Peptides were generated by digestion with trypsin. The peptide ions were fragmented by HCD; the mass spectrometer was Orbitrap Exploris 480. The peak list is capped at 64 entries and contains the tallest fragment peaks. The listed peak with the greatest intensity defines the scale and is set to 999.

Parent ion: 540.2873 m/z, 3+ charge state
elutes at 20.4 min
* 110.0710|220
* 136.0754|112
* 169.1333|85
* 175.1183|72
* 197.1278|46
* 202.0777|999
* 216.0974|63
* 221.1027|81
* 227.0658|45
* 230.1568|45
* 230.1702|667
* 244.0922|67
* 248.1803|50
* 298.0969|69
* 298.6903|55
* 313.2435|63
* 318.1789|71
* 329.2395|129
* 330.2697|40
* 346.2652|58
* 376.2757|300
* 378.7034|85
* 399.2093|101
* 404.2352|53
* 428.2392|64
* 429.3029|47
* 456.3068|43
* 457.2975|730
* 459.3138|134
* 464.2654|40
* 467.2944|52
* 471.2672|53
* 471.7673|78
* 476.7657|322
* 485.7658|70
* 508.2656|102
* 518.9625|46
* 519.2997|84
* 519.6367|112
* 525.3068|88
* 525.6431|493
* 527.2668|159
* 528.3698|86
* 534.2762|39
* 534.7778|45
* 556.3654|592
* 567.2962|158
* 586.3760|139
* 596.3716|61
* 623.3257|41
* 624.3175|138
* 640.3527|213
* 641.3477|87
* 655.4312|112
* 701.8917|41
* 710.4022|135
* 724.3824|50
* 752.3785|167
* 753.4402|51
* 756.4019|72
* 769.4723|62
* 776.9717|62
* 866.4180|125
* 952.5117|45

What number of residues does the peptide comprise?
Residue count: 12.

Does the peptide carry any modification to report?
Yes, specifically a TMT 6/10/11-plex tag on the N-terminus.

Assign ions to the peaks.
110.0710 (imm H) | 136.0754 (imm Y) | 175.1183 (y1) | 230.1702 (intact tag) | 399.2093 (y3) | 404.2352 (b2) | 527.2668 (y4) | 567.2962 (b3) | 623.3257 (y5-NH3) | 624.3175 (b4) | 640.3527 (y5) | 724.3824 (a5) | 752.3785 (b5) | 753.4402 (y6) | 866.4180 (b6)

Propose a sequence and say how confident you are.
[TMT6plex]-SSYGQNLLQHSR
Estimated probability: 99%